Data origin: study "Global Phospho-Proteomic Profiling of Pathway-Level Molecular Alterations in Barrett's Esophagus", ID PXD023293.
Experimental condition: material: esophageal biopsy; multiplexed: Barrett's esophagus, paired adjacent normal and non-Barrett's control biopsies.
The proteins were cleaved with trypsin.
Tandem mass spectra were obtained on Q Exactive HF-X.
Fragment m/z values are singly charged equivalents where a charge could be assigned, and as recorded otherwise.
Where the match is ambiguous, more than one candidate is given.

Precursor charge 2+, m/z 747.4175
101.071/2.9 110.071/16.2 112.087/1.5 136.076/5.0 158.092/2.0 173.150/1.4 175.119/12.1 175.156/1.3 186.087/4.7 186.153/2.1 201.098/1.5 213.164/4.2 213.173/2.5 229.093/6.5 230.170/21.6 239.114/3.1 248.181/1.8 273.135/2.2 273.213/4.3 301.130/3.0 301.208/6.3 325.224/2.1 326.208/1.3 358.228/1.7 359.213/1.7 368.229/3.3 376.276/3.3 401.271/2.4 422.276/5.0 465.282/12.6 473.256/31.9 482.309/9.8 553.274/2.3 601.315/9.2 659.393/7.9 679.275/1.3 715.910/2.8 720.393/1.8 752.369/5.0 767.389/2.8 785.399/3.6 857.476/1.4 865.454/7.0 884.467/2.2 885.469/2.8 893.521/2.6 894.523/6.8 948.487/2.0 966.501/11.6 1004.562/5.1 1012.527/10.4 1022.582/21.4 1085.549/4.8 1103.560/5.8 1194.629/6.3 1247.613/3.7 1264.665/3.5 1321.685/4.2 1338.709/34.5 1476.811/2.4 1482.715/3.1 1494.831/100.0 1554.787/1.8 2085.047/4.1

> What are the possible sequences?
[TMT6plex]-AGDQPSVQPPLR
Reliability: 0.99

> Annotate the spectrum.
b3 = 473.256, tag ion = 230.170, y4-NH3 = 465.282, y1 = 175.119, b8 = 1012.527, y4 = 482.309, b4 = 601.315, b1 = 301.208, y9-NH3 = 1004.562, a1 = 273.213, b6 = 785.399, y3-NH3 = 368.229, imm Q = 101.071, b6-H2O = 767.389, y8 = 893.521, b7 = 884.467, y1-NH3 = 158.092, b2 = 358.228, imm R-NH3 = 112.087

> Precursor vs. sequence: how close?
Calculated m/z: 747.4173; error: +0.2 ppm.

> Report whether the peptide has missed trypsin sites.
No.